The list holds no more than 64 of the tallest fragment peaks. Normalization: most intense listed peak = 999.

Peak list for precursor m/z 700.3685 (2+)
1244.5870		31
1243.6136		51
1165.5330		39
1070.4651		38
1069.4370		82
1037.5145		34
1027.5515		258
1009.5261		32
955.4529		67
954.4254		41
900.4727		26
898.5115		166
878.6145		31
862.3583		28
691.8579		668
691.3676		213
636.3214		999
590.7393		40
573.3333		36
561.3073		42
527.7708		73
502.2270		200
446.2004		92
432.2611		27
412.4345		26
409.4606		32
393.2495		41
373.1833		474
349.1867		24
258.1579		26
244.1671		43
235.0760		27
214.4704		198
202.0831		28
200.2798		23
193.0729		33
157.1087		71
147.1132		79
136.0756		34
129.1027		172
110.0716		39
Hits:
1) RTDEPVRAEQAK (99%)
Mods: none | Elemental formula: C57H98N20O21 | Calculated monoisotopic mass: 1398.7215 Da | Precursor mass error: +0.6 ppm | Bonds covered: 6 of 11 | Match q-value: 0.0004
Matched peaks: [(129.1027, "y1-H2O"), (147.1132, "y1"), (258.1579, "b2"), (373.1833, "b3"), (502.2270, "b4"), (527.7708, "b9(2+)"), (691.3676, "parent-H2O(2+)"), (691.8579, "parent-NH3(2+)"), (898.5115, "y8"), (1027.5515, "y9"), (1037.5145, "b9-NH3"), (1243.6136, "y11")]

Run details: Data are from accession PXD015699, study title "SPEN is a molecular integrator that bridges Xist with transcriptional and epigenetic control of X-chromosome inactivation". The sample comes from Mus musculus. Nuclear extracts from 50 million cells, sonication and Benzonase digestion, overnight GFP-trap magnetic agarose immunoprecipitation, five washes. Sample conditions: material: nuclear extract; extract: GFP-trap immunoprecipitate. The proteins had been digested by trypsin. Measured on Q Exactive HF-X (HCD).